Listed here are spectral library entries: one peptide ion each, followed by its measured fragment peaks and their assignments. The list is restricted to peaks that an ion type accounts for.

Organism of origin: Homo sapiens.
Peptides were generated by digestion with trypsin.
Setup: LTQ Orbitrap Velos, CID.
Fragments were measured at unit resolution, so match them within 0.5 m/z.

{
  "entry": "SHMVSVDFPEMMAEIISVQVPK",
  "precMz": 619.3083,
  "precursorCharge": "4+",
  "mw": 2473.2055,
  "peakList": [[244.17, 66, "y2"], [343.28, 69, "y3"], [452.45, 368, "b8^2"], [471.28, 103, "y4"], [500.91, 109, "b9^2"], [542.34, 96, "b5"], [565.32, 64, "b10^2"], [570.39, 124, "y5"], [657.35, 305, "y6"], [658.40, 139, "y6 iso1"], [673.65, 97, "y12^2"], [738.29, 124, "b7-H2O or y13^2"], [756.40, 127, "b7"], [757.44, 67, "b7 iso1"], [770.61, 81, "y7"], [786.70, 1000, "y14^2"], [796.69, 103, "b14^2 or y21^3"], [853.09, 185, "b15^2"], [860.36, 107, "y15^2"], [903.47, 224, "b8"], [904.54, 72, "b8 iso1"], [917.71, 177, "y16^2"]]
}
Posterior probability: 99%